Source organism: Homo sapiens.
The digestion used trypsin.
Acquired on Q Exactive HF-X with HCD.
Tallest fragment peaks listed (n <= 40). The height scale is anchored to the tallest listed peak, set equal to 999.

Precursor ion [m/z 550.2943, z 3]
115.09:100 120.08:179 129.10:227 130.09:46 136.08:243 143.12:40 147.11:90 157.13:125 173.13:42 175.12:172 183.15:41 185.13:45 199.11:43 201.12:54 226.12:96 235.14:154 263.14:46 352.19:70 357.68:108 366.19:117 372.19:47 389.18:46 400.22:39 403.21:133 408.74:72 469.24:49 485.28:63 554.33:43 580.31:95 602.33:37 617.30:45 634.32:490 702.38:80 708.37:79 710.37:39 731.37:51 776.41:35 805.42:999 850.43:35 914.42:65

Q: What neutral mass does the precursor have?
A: In daltons, 1647.861, from (m/z − 1.00728) × 3.

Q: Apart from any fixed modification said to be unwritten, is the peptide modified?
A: None to report.

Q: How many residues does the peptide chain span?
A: The peptide is 13 residues long.

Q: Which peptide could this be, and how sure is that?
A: YVKENPLPQYLER
Probability correct: 0.99
Other candidates: -

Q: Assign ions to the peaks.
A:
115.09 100 ?
120.08 179 ?
129.10 227 ?
130.09 46 ?
136.08 243 Imm-Y
143.12 40 ?
147.11 90 ?
157.13 125 ?
173.13 42 ?
175.12 172 y1
183.15 41 ?
185.13 45 ?
199.11 43 ?
201.12 54 ?
226.12 96 PQ internal
235.14 154 a2
263.14 46 b2
352.19 70 ?
357.68 108 b6-NH3(2+)
366.19 117 b6(2+)
372.19 47 KEN internal
389.18 46 PQY internal
400.22 39 y3-NH3
403.21 133 y6(2+)
408.74 72 ?
469.24 49 KENP internal
485.28 63 ?
554.33 43 ?
580.31 95 y4
602.33 37 ?
617.30 45 ?
634.32 490 b5
702.38 80 ?
708.37 79 y5
710.37 39 ?
731.37 51 b6
776.41 35 ?
805.42 999 y6
850.43 35 ?
914.42 65 ?

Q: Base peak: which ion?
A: The signal at m/z 805.42 is annotated y6: the last 6 residues (PQYLER), charge 1+.

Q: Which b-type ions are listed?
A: b2, b5 and b6.